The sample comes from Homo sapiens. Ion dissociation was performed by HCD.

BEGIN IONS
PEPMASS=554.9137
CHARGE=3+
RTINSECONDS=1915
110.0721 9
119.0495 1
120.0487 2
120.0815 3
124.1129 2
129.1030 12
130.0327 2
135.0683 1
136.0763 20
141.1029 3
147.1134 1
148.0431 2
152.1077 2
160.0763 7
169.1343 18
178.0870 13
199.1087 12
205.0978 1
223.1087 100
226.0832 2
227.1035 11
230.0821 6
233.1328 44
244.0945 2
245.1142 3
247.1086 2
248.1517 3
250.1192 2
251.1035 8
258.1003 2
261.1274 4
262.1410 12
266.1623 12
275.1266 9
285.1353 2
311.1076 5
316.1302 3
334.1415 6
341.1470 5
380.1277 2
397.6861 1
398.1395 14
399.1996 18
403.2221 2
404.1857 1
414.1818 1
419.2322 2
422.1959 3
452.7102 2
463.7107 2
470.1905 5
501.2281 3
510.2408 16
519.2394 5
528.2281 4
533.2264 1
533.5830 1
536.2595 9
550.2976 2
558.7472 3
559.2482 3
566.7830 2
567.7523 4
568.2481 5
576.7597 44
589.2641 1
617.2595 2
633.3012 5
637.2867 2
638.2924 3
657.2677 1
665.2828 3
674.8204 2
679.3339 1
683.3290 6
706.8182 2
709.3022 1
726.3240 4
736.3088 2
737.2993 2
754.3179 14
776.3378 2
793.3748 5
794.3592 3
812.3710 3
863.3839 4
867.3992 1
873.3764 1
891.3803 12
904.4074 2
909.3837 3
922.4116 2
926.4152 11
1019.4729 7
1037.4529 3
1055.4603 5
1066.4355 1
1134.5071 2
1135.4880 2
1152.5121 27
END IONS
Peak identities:
mz,ion
223.1087,a2
233.1328,internal M(ox)I-CO
576.7597,y9(2+)
1152.5121,y9
136.0763,Y immonium
399.1996,y3
398.1395,b3
754.3179,internal PENEFH
199.1087,internal PE-CO
262.1410,y2
266.1623,internal HK
926.4152,y7
227.1035,internal PE
110.0721,H immonium
536.2595,y4
275.1266,internal HH
251.1035,b2
334.1415,b3-CH4SO
683.3290,y5
341.1470,internal PEN
633.3012,y10(2+)
470.1905,internal PENE
1055.4603,y8
568.2481,y9-NH3(2+)
311.1076,internal YM(ox)
567.7523,y9-H2O(2+)
261.1274,internal M(ox)I
528.2281,y8(2+)
794.3592,y6-H2O
812.3710,y6
422.1959,internal FHH
245.1142,y2-NH3
120.0815,F immonium
909.3837,y7-NH3
1037.4529,y8-H2O
617.2595,internal PENEF
403.2221,internal HHK
380.1277,b3-H2O
463.7107,y7(2+)
1135.4880,y9-NH3
285.1353,internal FH
244.0945,internal EN
706.8182,y11(2+)
226.0832,internal EN-H2O
674.8204,y11-CH4SO(2+)
1134.5071,y9-H2O
414.1818,internal EFH
397.6861,y6-H2O(2+)
533.5830,precursor-CH4SO(3+)
Proposed peptide: SYM(ox)IPENEFHHKD
Confidence: almost certain, 99%
Modifications: oxidation on M3
Precursor mass error: +2.9 ppm
Bond coverage: 10 of 12
Protein match: THO complex subunit 2 (THOC2, Q8NI27)
Organism: Homo sapiens
Measured neutral mass: 1661.719 Da